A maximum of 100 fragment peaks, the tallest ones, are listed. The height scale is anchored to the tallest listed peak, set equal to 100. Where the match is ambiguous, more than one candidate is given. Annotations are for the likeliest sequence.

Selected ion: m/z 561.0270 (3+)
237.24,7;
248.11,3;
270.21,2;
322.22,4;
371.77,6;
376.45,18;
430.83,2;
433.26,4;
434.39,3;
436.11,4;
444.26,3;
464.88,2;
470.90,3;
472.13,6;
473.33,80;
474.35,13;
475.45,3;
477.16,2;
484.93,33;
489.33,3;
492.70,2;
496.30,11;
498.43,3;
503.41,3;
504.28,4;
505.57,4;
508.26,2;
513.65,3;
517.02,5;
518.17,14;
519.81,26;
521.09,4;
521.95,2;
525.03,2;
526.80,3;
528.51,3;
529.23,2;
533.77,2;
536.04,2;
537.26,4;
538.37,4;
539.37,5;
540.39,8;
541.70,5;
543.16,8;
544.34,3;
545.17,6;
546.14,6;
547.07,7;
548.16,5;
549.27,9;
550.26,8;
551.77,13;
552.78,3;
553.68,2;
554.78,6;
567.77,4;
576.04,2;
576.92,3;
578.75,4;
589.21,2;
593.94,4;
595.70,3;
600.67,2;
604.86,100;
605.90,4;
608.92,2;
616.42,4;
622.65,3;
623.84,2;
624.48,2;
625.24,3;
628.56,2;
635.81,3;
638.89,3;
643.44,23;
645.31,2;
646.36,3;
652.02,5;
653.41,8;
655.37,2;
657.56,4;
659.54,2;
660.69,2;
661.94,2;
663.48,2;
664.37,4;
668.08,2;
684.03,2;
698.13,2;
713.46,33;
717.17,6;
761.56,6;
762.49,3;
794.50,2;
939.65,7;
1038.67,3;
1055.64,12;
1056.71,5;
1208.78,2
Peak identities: 376.45: y1, 473.33: y2, 474.35: y2 iso1, 484.93: y6++, 519.81: b8++, 604.86: b9++, 643.44: y3, 653.41: b10++, 713.46: b5, 939.65: b7, 1038.67: b8, 1208.78: b9
Likeliest peptide: [TMT6plex]-LASVLPEVK[Acetyl]PK[TMT6plex], probability 0.99
Modified residues: a TMT 6/10/11-plex tag on the N-terminus, acetylation on K9 and a TMT 6/10/11-plex tag on K11
Molecular formula: C73[13C]8H139N15[15N]2O20
Mass error: +0.0 ppm
Backbone bonds with an ion: 5 of 10
Source protein: Histone-lysine N-methyltransferase 2D (KMT2D, O14686)
Protein positions: 3111-3121
Protein's organism: Homo sapiens
Stretches of unproven order: L1-L5, P6-E7

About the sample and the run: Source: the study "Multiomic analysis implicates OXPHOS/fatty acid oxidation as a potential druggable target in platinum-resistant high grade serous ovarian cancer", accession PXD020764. The analysed material came from Homo sapiens. Experimental condition: material: cells; health: high grade serous ovarian cancer; extract: acetyl-lysine peptide enrichment (acetylome); multiplexed conditions: cell line pairs (platinum-sensitive and resistant), carboplatin 8 h, 24 h or vehicle, plus bridge channel. Proteins were subjected to digestion with trypsin. Mass spectrometer Orbitrap Fusion, fragmentation CID. Expect fragment mass errors of up to 0.5 m/z.